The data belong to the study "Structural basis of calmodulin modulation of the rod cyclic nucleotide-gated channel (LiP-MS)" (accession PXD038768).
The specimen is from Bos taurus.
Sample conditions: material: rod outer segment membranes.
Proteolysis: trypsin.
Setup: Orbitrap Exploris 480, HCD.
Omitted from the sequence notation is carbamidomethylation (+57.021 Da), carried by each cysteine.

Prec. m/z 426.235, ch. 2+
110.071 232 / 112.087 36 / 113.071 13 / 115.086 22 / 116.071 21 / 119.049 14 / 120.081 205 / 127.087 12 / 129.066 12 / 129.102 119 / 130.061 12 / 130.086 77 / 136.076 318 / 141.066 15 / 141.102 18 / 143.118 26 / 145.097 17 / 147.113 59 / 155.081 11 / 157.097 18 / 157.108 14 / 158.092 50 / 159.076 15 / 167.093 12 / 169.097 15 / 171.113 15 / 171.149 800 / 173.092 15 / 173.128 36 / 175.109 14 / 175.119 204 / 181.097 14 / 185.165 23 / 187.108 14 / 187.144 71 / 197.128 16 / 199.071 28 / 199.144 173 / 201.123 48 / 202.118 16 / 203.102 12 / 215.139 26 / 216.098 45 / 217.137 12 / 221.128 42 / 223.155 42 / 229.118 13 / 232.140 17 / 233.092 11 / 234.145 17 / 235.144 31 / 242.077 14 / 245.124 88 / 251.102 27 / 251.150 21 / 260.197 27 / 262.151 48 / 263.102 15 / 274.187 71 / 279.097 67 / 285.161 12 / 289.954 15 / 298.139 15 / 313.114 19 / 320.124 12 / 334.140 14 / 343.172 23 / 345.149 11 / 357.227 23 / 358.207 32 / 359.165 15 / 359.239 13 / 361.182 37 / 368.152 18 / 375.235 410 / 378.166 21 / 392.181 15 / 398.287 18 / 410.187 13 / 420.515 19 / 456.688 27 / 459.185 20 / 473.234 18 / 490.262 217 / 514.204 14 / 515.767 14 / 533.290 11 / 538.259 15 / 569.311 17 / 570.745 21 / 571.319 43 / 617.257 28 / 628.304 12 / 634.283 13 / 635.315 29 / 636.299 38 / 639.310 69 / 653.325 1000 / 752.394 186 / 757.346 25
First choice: VVYDISR (99%)
Elemental formula: C38H62N10O12
Monoisotopic mass: 850.4549 Da
Cleavages seen: 6 of 6
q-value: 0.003
Protein: 5'-nucleotidase (NT5E, Q05927)
Specificity: one end was not made by the enzyme
Order not shown by the fragments: none
Interpreted peaks: imm R-NH3 at 112.087, imm Y at 136.076, y1-H2O at 157.108, y1-NH3 at 158.092, a2 at 171.149, int(IS-CO) at 173.128, y1 at 175.119, b2 at 199.144, int(IS) at 201.123, int(DI) at 229.118, y2-NH3 at 245.124, int(YD-CO) at 251.102, y2 at 262.151, int(YD) at 279.097, y3-H2O at 357.227, y3-NH3 at 358.207, y3 at 375.235, int(VYD) at 378.166, int(YDI) at 392.181, y4-NH3 at 473.234, y4 at 490.262, y5-H2O at 635.315, y5-NH3 at 636.299, y5 at 653.325, y6 at 752.394